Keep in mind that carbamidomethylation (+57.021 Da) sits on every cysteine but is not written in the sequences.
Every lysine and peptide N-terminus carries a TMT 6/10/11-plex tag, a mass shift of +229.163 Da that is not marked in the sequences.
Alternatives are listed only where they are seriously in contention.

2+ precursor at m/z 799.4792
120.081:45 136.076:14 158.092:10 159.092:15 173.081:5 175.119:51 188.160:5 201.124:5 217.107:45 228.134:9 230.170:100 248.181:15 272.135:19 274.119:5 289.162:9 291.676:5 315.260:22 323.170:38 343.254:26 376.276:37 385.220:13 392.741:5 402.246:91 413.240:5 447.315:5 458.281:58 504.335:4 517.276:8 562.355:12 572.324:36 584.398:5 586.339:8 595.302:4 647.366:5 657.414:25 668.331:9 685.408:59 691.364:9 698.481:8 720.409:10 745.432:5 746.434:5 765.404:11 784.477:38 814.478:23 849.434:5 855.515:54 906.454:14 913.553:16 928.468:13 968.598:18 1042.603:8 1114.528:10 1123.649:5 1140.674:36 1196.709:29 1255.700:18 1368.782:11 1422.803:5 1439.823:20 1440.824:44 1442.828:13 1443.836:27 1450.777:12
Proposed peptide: LDNLVAILDINR
Match probability: 99%
Not ruled out: none in contention
Modifications: only the fixed ones
Elemental formula: C68[13C]4H125N18[15N]O21
Precursor mass error: +2.3 ppm
Taxon: Homo sapiens
Neutral mass: 1596.944 Da
Assigned peaks: 230.170 [intact tag] | 402.246 [y3] | 685.408 [b4] | 458.281 [b2] | 855.515 [b6] | 175.119 [y1] | 784.477 [b5] | 1140.674 [y10] | 572.324 [b3] | 1196.709 [b9] | 343.254 [b1] | 657.414 [a4] | 814.478 [y7] | 315.260 [a1] | 272.135 [y2-17] | 968.598 [b7] | 1255.700 [y11] | 913.553 [y8] | 385.220 [y3-17] | 158.092 [y1-17] | 228.134 [int NL] | 289.162 [y2] | 517.276 [y4] | 1123.649 [y10-17] | 413.240 [int AILD]

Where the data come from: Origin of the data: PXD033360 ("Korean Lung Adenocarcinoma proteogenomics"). organism=Homo sapiens. Experimental condition: material: lung tissue; clinical group: never-smoker lung adenocarcinoma without EGFR or ALK alteration; extract: tryptic peptides, high-pH reversed-phase fraction, global proteome; fraction: 24. Digest: trypsin. Peptides were fragmented with HCD and the spectra were recorded on Q Exactive.